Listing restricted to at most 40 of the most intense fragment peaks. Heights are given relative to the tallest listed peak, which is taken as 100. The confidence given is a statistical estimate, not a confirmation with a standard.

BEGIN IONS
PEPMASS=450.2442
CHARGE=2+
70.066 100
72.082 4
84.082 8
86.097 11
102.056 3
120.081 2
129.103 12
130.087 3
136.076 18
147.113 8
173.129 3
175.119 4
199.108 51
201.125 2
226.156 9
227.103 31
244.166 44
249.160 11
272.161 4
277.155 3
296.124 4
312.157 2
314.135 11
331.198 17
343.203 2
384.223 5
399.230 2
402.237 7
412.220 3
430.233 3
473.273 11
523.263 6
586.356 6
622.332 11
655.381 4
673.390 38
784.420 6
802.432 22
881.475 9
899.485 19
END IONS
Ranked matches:
1. PESLAASPK [very high, 99%]
Elemental formula: C39H66N10O14
Calculated monoisotopic mass: 898.4760 Da
Error: -2.4 ppm
Bonds covered: 8 of 8
Protein match: Biotin carboxylase (SMACR_09567, A0A8S8ZG96)
Protein's organism: Sordaria macrospora
Measured neutral mass: 898.474 Da
Order not fixed by the main ion series: none
Fragment ions: {"y1": 147.113, "y2": 244.166, "y3": 331.198, "y4": 402.237, "y5": 473.273, "y6": 586.356, "y7": 673.390, "y8": 802.432, "b2": 227.103, "b3": 314.135, "y1-H2O": 129.103, "y1-NH3": 130.087, "y2-H2O": 226.156, "y4-H2O": 384.223, "y7-H2O": 655.381, "y8-H2O": 784.420, "b3-H2O": 296.124, "a2": 199.108, "p": 899.485, "internal SL-CO": 173.129, "internal SL": 201.125, "internal SLA": 272.161, "immonium P": 70.066, "immonium K-NH3": 84.082, "immonium L/I": 86.097, "immonium E": 102.056}

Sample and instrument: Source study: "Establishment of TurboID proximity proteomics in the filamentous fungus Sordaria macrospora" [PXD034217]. organism=Sordaria macrospora. The sample: material: mycelium; medium: Sordaria Westergaard's medium with 50 nM biotin and 40 mg/L arginine; time: 4 days growth; treatment: biotin boost 10 µM, 30 min; extract: biotin affinity purification (Strep-Tactin). Enzyme used for proteolysis: trypsin. Instrument = Q Exactive HF. Charge deconvolution was applied to those fragments whose charge was readable.